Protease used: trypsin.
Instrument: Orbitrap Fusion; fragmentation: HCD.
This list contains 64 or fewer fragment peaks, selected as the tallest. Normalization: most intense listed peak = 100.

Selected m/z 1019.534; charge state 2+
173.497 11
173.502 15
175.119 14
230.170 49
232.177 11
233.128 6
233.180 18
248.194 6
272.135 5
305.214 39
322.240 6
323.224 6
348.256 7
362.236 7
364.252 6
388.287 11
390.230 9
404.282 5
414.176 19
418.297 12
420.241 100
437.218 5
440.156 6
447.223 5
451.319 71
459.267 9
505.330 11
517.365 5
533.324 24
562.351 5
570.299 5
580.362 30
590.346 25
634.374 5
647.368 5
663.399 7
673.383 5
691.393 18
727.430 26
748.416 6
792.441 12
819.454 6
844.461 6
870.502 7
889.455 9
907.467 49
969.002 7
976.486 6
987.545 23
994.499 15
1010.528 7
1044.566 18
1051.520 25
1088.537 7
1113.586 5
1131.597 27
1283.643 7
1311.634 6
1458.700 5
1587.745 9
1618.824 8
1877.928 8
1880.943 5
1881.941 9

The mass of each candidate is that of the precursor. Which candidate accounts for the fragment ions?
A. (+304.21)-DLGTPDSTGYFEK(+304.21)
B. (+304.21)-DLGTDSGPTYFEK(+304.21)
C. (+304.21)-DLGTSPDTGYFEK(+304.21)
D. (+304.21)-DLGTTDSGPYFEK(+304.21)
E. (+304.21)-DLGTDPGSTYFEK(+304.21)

(+304.21)-DLGTTDSGPYFEK(+304.21), choice D. Matching the b and y ions to the spectrum gives 11 for A, 11 for B, 11 for C, 18 for D and 11 for E.

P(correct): 99%
Peak identities:
| m/z | ion |
|---|---|
| 451.32 | y1 +K(+304.21) |
| 580.36 | y2 +E |
| 727.43 | y3 +F |
| 987.55 | y5 +PY |
| 1044.57 | y6 +G |
| 1131.60 | y7 +S |
| 1618.82 | y12 |
| 420.24 | b1 +(+304.21)-D |
| 533.32 | b2 +L |
| 590.35 | b3 +G |
| 691.39 | b4 +T |
| 792.44 | b5 +T |
| 907.47 | b6 +D |
| 994.50 | b7 +S |
| 1051.52 | b8 +G |
| 1311.63 | b10 +PY |
| 1458.70 | b11 +F |
| 1587.75 | b12 +E |
| 1113.59 | y7-H2O |
| 673.38 | b4-H2O |
| 889.46 | b6-H2O |
| 976.49 | b7-H2O |
| 505.33 | a2 |
| 562.35 | a3 |
| 663.40 | a4 |
| 1283.64 | a10 |
| 1010.53 | p-H2O++ |
| 305.21 | tag ion |